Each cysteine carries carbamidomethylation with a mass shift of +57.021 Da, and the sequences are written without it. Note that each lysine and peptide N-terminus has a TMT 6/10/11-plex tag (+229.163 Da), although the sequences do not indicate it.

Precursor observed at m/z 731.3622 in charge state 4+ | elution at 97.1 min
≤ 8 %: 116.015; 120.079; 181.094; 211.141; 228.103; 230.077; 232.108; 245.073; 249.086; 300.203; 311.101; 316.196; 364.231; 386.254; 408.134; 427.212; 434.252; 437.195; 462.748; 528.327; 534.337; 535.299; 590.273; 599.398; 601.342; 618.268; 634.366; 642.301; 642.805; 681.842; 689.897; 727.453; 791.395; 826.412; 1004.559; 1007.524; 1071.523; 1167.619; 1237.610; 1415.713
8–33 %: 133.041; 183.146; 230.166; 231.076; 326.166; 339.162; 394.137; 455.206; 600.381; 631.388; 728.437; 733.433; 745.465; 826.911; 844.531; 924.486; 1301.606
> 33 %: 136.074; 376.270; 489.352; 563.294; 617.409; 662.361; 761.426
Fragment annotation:
y1 376.270
y2 489.352
y3 617.409
y4 745.465
y5 844.531
y6 1004.559
y7 1167.619
b2 434.252
b3 563.294
b4 662.361
b5 761.426
b6 924.486
b7 1071.523
b9 1301.606
y3-H2O 599.398
y3-NH3 600.381
y4-H2O 727.453
y4-NH3 728.437
b7-CH4SO 1007.524
b9-CH4SO 1237.610
a3 535.299
a4 634.366
a5 733.433
int(PI-CO) 183.146
int(PI) 211.141
int(M(ox)T-H2O) 231.076
int(DE) 245.073
int(M(ox)T) 249.086
int(YM(ox)) 311.101
int(PID) 326.166
int(DEY) 408.134
int(EPID) 455.206
int(PIDEY) 618.268
F immonium 120.079
C(cam) immonium 133.041
Y immonium 136.074
tag ion 230.166
Assignment: GFEVVYM(ox)TEPIDEYCVQQLK [0.99]
Modified residues: oxidation on M7
Calculated monoisotopic mass: 2921.4597 Da
Precursor mass error: -13.7 ppm
Matched intensity: 82%
Bond coverage: 14 of 19
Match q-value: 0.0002
Protein match: Heat shock protein HSP 90-beta (Hsp90ab1, P11499)
Location: 507-526
Species: Mus musculus
Measured neutral mass: 2921.420 Da

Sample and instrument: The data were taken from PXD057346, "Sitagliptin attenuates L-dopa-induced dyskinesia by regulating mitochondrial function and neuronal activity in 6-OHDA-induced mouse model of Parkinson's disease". Derived from Mus musculus. Conditions of this sample: run type: fraction series; material: striatum; mixed conditions: vehicle + L-dopa and sitagliptin + L-dopa; fraction: fraction 05. Digest: trypsin. Instrument: Orbitrap Exploris 240; fragmentation: HCD.